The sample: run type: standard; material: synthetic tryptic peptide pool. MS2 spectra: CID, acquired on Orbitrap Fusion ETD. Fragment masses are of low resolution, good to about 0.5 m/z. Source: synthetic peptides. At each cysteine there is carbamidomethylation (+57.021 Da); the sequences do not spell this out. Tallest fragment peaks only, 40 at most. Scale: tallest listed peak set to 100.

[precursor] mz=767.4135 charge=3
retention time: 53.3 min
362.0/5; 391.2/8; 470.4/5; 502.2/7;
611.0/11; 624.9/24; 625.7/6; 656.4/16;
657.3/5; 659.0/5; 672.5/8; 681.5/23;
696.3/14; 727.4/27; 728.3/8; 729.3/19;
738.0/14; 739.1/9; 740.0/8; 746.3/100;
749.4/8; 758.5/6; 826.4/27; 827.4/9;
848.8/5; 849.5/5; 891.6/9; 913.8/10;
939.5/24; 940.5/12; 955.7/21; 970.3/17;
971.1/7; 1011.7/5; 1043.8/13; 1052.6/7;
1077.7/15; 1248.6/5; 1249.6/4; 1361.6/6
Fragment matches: 391.2 y(3), 656.4 y(5), 727.4 y(6), 826.4 y(7), 939.5 y(8), 470.4 y(8)^2, 1052.6 y(9), 849.5 y(14)^2, 913.8 y(15)^2, 970.3 y(16)^2, 1043.8 y(17)^2, 696.3 y(17)^3, 362.0 b(3), 1248.6 b(10), 624.9 b(10)^2, 1361.6 b(11), 681.5 b(11)^2, 738.0 b(12)^2, 891.6 b(15)^2, 955.7 b(16)^2, 1077.7 b(18)^2, 502.2 y(4)-NH3, 672.5 b(11)-H2O^2, 657.3 y(5) isotope, 728.3 y(6) isotope, 827.4 y(7) isotope, 940.5 y(8) isotope, 1249.6 b(10) isotope
Hits: {"DVM[+15.9949]LENFRNLLLVAHQPFK": 0.99}
Modified residues: oxidation on M3; Chemical formula: C105H166N28O28S; Error: +1.7 ppm; Intensity explained: 65%; Bond coverage: 12 of 18; Measured neutral mass: 2299.219 Da